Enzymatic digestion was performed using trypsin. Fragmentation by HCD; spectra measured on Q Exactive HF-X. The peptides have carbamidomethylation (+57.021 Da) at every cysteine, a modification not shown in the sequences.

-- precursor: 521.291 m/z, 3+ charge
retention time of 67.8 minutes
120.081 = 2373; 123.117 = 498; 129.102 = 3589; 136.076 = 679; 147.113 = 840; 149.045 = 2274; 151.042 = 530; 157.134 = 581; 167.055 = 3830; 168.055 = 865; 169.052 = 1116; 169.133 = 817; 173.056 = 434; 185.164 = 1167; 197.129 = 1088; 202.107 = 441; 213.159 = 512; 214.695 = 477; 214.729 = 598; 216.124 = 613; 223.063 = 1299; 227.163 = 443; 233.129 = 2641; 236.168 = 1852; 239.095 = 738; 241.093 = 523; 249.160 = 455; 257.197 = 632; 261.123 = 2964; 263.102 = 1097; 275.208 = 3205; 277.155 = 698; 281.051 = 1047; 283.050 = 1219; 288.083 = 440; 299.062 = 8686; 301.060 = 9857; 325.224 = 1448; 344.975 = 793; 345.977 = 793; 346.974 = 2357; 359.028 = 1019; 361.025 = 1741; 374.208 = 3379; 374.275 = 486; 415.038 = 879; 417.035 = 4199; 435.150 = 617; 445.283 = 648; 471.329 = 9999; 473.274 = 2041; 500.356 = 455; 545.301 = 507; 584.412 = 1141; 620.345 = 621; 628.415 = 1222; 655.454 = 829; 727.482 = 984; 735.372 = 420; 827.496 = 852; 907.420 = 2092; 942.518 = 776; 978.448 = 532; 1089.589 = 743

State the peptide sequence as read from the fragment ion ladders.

Precursor record: m/z 521.291 | charge 3+ | neutral mass 1560.851 Da.

y ions read from the C-terminal end; the starting point is water plus a proton (19.018):
y1 147.113: +128.095 = K
y2 275.208: +128.095 = K
y3 374.275: +99.067 = V
y4 471.329: +97.054 = P
y5 584.412: +113.083 = L/I
y6 655.454: +71.042 = A
y8 827.496: +172.042 = a gap that fits D + G (order open)
y9 942.518: +115.022 = D
y10 1089.589: +147.071 = F
Gap between the last y ion and the whole peptide (MH+): 472.27 = a stretch of undetermined residues

The b ladder begins at 1.007 (a proton) and is read from the N-terminus:
b2 261.123: +260.116 = a gap that fits L/I + M(+15.99), or P + Y (order open)
b3 374.208: +113.085 = L/I
b4 473.274: +99.066 = V
b5 620.345: +147.071 = F
b6 735.372: +115.027 = D
b8 907.420: +172.048 = a gap that fits D + G (order open)
b9 978.448: +71.028 = A

Putting the steps together: [260.116 Da]LVFD[172.048 Da]ALPVKK. This is not a full sequence. Leu and Ile weigh the same, so both are written L.

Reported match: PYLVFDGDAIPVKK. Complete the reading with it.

PY accounts for the 260.116 gap (calc. 260.116).
GD accounts for the 172.048 gap (calc. 172.048).
Peptide mass: 1560.855 Da (calculated).

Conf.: 99%
Matched peaks: 120.081 (imm. F); 129.102 (y1-18); 136.076 (imm. Y); 147.113 (y1); 233.129 (a2); 236.168 (y4^2+); 257.197 (y2-18); 261.123 (b2); 275.208 (y2); 288.083 (int. DGD); 325.224 (int. PVK); 374.208 (b3); 374.275 (y3); 435.150 (int. FDGD); 445.283 (a4); 471.329 (y4); 473.274 (b4); 545.301 (y10^2+); 584.412 (y5); 620.345 (b5); 655.454 (y6); 735.372 (b6); 827.496 (y8); 907.420 (b8); 942.518 (y9); 978.448 (b9); 1089.589 (y10)